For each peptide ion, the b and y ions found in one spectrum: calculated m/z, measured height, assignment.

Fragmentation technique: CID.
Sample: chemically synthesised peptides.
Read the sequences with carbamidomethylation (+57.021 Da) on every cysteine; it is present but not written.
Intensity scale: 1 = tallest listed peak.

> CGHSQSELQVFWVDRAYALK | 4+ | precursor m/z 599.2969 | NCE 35
178.063:0.01 = b3++
218.059:0.01 = b2
221.579:0.01 = b4++
241.150:0.01 = y6+++
260.197:0.01 = y2
279.492:0.01 = y7+++
283.171:0.01 = y5++
285.608:0.02 = b5++
312.515:0.01 = y8+++
329.124:0.02 = b6++
331.234:0.01 = y3
355.118:0.02 = b3
361.221:0.03 = y6++
374.542:0.01 = y9+++
393.645:0.13 = b7++
418.735:0.05 = y7++
423.564:0.04 = y10+++
442.150:0.14 = b4
450.187:0.27 = b8++
456.587:0.03 = y11+++
468.269:0.09 = y8++
494.297:0.03 = y4
499.273:0.05 = y12+++
514.217:0.44 = b9++
536.968:0.22 = y13+++
561.309:0.15 = y9++
563.751:0.19 = b10++
565.334:0.03 = y5
570.209:0.07 = b5
608.993:0.02 = y15+++
610.618:0.01 = b15+++
634.297:0.01 = b16+++
634.843:0.86 = y10++
637.285:0.04 = b11++
651.679:0.02 = y16+++
657.241:0.05 = b6
680.690:0.03 = y17+++
684.377:0.95 = y11++
712.330:0.03 = b18+++
721.436:0.04 = y6
726.376:0.02 = y18+++
730.325:0.02 = b12++
745.383:0.02 = y19+++
748.406:1.00 = y12++
750.025:0.10 = b19+++
786.284:0.27 = b7
804.948:0.46 = y13++
836.462:0.01 = y7
837.372:0.01 = b14++
869.470:0.05 = y14++
899.368:0.08 = b8
912.986:0.07 = y15++
915.423:0.01 = b15++
935.531:0.01 = y8
950.942:0.01 = b16++
1020.531:0.01 = y17++
1027.426:0.04 = b9
1067.992:0.01 = b18++
1117.571:0.01 = y19++
1121.610:0.01 = y9
1126.495:0.01 = b10
1268.679:0.01 = y10
1273.563:0.01 = b11
1367.747:0.01 = y11

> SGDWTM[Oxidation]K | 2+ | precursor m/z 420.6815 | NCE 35
145.061:0.30 = b2
147.113:0.19 = y1
260.088:0.54 = b3
291.141:0.01 = y4++
294.148:0.16 = y2
348.655:0.25 = y5++
377.165:0.16 = y6++
395.196:0.62 = y3
446.167:0.18 = b4
547.215:0.06 = b5
581.275:0.81 = y4
694.250:0.23 = b6
696.302:1.00 = y5
753.324:0.19 = y6

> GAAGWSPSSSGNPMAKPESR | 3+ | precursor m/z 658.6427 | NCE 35
200.103:0.01 = b3
257.124:0.02 = b4
262.151:0.01 = y2
344.193:0.01 = y6++
391.194:0.01 = y3
443.204:0.14 = b5
458.239:0.02 = y8++
488.246:0.02 = y4
515.261:0.01 = y9++
530.236:0.13 = b6
543.772:0.03 = y10++
587.288:0.03 = y11++
616.341:0.33 = y5
627.289:0.02 = b7
630.804:0.03 = y12++
674.320:0.03 = y13++
687.378:0.01 = y6
714.321:0.01 = b8
722.846:0.88 = y14++
766.362:1.00 = y15++
801.353:0.01 = b9
818.419:0.01 = y7
856.888:0.02 = b18++
859.402:0.28 = y16++
887.912:0.30 = y17++
888.385:0.30 = b10
900.404:0.01 = b19++
915.472:0.01 = y8
923.431:0.09 = y18++
945.406:0.01 = b11
1029.515:0.01 = y9
1059.449:0.01 = b12
1086.536:0.01 = y10
1173.568:0.01 = y11
1358.579:0.01 = b15